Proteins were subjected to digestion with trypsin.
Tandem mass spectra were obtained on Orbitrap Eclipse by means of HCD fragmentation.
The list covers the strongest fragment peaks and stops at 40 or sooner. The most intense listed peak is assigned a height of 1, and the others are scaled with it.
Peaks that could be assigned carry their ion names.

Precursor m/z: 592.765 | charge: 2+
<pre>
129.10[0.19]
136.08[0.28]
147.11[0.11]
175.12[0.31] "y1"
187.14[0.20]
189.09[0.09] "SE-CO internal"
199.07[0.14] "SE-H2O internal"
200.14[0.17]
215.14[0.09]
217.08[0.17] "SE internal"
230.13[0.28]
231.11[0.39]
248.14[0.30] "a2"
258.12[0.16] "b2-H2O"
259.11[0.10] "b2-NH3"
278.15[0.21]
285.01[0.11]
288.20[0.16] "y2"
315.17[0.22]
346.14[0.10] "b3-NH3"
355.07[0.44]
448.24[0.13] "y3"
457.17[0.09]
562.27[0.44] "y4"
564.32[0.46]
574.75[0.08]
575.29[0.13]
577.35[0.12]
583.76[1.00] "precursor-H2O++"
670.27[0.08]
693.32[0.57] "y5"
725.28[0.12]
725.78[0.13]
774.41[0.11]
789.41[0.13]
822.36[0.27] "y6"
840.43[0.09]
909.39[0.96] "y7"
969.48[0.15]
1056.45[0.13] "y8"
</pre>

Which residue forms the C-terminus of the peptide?
Arginine (R).

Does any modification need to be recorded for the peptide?
Affirmative: carbamidomethylation on C7.

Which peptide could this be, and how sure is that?
QFSEMNC[Carbamidomethyl]LR
Assignment confidence: 0.90
Other candidates: none found

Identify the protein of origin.
Glutathione S-transferase theta-2 (LOC100766034, G3HY07), residues 44 to 52.

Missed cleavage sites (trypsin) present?
No missed sites.